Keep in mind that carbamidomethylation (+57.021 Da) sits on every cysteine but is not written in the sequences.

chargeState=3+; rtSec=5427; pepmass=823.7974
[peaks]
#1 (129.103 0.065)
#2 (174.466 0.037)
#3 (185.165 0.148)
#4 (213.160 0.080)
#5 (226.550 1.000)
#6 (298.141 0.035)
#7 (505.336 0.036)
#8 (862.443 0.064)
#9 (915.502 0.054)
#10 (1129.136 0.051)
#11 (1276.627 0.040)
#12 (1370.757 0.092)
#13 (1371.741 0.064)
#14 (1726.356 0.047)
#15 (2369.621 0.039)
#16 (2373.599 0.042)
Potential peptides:
- VILDSISGSVKPGQLLAIMGASGAGK [about even]
Observed mass: 2468.370 Da
Peak annotations: 185.165 is a2, 1370.757 is y15, 213.160 is b2, 129.103 is y1-H2O, 862.443 is y10, 1129.136 is y24++

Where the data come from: Sample from Fomitopsis pinicola. Cleaved with trypsin. Instrument used: Orbitrap Exploris 480.